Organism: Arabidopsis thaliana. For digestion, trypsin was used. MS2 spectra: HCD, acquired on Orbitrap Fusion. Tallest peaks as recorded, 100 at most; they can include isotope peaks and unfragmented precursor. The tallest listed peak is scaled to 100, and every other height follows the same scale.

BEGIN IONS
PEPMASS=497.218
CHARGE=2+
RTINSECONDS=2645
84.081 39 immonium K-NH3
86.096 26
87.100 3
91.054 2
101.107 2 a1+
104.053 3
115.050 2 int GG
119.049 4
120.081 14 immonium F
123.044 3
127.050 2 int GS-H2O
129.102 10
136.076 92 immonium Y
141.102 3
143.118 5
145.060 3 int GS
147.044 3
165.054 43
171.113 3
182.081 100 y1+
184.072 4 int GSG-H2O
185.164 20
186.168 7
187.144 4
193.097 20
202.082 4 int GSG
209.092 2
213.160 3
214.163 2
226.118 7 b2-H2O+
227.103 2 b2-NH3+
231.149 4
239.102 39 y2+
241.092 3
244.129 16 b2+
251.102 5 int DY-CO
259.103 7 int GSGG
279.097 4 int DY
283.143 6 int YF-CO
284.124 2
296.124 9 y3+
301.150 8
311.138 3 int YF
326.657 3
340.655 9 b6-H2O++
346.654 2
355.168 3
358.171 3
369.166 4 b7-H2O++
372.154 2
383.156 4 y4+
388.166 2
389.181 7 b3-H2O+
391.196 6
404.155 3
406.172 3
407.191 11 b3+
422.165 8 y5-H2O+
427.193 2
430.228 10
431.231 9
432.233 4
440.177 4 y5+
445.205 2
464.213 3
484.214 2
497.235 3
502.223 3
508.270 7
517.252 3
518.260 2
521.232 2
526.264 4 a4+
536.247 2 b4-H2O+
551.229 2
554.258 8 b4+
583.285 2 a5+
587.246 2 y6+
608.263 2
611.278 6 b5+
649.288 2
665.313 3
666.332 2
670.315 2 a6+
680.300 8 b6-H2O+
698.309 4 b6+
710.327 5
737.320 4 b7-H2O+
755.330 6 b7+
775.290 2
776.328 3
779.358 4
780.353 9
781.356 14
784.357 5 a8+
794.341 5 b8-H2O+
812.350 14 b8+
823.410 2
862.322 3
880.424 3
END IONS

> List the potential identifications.
KDYFGSGGY
Estimated confidence: very strong, 99%